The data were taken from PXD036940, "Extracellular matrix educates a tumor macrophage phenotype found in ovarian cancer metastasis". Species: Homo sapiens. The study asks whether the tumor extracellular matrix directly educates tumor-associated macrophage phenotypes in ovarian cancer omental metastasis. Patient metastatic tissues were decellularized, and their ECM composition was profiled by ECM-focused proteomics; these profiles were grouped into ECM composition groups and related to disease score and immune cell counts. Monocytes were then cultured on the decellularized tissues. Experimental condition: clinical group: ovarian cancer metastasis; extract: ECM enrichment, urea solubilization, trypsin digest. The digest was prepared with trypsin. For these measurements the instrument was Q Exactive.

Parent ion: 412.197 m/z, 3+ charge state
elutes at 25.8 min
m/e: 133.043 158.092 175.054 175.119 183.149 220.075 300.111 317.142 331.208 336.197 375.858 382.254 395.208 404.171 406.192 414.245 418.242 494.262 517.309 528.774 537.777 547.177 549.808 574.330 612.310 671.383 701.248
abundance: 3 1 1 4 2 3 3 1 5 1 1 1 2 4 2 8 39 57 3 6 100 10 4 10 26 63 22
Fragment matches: y1+ +R at 175.12; y3+ +GV at 331.21; y4+ +S at 418.24; y5+ +V at 517.31; y6+ +G at 574.33; y7+ +P at 671.38; y7++ at 336.20; y8++ +R at 414.25; y9++ +C[Carbamidomethyl] at 494.26; y10++ +S at 537.78; y1-NH3+ at 158.09; y10-H2O++ at 528.77; b4-NH3+ at 547.18; b6-NH3+ at 701.25; a1+ at 133.04; a2+ at 220.08; precursor-H2O+++ at 406.19; int(SC[Carbamidomethyl]R) at 404.17
What it could be:
* C[Carbamidomethyl]SC[Carbamidomethyl]RPGVSGVR	0.99
Chemical formula: C47H83N19O16S2
Share of listed intensity explained: 89%
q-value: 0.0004
Protein: Laminin subunit beta-2 (LAMB2, P55268)
Taxon: Homo sapiens
Observed mass: 1233.569 Da
Specificity: one end was not made by the enzyme